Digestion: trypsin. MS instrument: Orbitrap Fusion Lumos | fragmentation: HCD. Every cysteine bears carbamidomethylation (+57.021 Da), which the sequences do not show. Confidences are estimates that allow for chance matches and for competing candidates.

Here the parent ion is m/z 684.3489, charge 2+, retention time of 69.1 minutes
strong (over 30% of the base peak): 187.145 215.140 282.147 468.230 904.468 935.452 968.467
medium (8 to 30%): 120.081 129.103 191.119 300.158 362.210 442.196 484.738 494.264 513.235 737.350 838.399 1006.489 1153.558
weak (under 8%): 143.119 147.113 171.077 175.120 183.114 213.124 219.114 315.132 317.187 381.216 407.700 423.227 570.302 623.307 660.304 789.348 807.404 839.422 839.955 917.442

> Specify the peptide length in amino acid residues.
The peptide has 12 residues.

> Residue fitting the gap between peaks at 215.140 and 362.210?
The gap equals 147.070 and corresponds to phenylalanine (F), which has a residue mass of 147.068.

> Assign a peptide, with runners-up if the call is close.
1. TLFAPTNEAFEK (99%)

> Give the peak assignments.
y1 = 147.113, y3 = 423.227, y4 = 494.264, y5 = 623.307, y6 = 737.350, y7 = 838.399, y8 = 935.452, y8++ = 468.230, y9 = 1006.489, y10 = 1153.558, b2 = 215.140, b3 = 362.210, y1-H2O = 129.103, y8-H2O = 917.442, a2 = 187.145, int. FA-CO = 191.119, int. FA = 219.114, int. NEA = 315.132, int. PTNE = 442.196, int. PTNEA = 513.235, int. PTNEAF = 660.304, imm(F) = 120.081

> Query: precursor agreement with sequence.
Expected m/z 684.3457; deviation +4.7 ppm.

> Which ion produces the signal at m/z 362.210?
Ion b3 is the peak at m/z 362.210: the first 3 residues (TLF), charge 1+.